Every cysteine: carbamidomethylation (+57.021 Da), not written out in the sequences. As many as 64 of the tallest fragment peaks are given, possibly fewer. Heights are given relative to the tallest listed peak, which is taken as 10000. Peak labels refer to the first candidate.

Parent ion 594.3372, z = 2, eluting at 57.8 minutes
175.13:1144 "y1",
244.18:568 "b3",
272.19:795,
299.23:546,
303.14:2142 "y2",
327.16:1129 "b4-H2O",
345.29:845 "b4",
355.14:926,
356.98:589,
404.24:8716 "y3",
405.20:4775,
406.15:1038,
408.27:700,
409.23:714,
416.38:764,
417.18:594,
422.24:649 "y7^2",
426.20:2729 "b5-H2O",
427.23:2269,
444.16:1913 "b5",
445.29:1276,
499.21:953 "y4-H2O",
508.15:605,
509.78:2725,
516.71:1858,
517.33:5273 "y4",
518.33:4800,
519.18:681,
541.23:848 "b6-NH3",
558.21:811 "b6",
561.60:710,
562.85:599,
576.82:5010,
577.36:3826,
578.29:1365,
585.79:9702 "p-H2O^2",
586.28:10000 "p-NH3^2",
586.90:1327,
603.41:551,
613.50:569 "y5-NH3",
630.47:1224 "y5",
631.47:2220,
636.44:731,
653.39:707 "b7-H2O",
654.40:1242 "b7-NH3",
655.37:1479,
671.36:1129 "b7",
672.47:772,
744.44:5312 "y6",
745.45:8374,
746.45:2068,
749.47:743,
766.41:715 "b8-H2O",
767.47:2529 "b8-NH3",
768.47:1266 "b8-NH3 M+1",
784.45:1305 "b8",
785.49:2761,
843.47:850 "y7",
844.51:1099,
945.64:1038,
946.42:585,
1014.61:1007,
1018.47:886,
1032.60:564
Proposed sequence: VGSTVNLITQR (confidence 99%)
Mods: none | Elemental formula: C50H90N16O17 | Share of listed intensity explained: 50% | Bond coverage: 8 of 10 | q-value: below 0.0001 | Order not shown by the fragments: V1-S3

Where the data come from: The sample material stems from Prymnesium parvum. Conditions of this sample: strain: 12B1; material: lyophilized cell pellet; extract: tryptic peptides (urea/SDS lysate). Digestion: trypsin. MS/MS on Orbitrap Fusion, fragmentation by CID. Fragments were measured at unit resolution, so match them within 0.5 m/z.